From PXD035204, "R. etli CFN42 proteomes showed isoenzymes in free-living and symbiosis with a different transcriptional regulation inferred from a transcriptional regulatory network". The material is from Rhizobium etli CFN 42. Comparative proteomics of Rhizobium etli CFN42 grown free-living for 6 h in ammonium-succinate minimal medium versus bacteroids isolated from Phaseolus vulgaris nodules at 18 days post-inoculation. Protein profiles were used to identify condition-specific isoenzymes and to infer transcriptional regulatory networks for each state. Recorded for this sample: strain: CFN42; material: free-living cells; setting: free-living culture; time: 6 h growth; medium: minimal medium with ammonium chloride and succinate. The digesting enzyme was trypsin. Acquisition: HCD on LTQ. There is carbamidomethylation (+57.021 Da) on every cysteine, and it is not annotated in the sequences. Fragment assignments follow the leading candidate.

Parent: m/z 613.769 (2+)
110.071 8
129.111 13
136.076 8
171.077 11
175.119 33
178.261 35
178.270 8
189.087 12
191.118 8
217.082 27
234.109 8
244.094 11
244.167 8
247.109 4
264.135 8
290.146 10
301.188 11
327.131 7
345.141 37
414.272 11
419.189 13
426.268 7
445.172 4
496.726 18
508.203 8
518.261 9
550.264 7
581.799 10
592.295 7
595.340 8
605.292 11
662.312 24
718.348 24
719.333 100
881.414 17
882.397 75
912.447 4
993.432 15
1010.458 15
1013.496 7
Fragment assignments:
  175.119 y1
  290.146 y2
  419.189 y3
  518.261 y4
  605.292 y5
  662.312 y6
  719.333 y7
  882.397 y8
  1010.458 y9
  217.082 b2
  345.141 b3
  508.203 b4
  993.432 y9-NH3
  496.726 y9-H2O(2+)
  327.131 b3-H2O
  189.087 a2
  244.094 int. DQ
  136.076 imm Y
Possible sequences: {"TDQYGGSVEN(+0.98)R": 0.99}
Modifications: deamidation on N10 | Calculated monoisotopic mass: 1225.5211 Da | Intensity explained: 65% | Bonds covered: 9 of 10 | Species: Rhizobium etli | Stretches of unproven order: T1-D2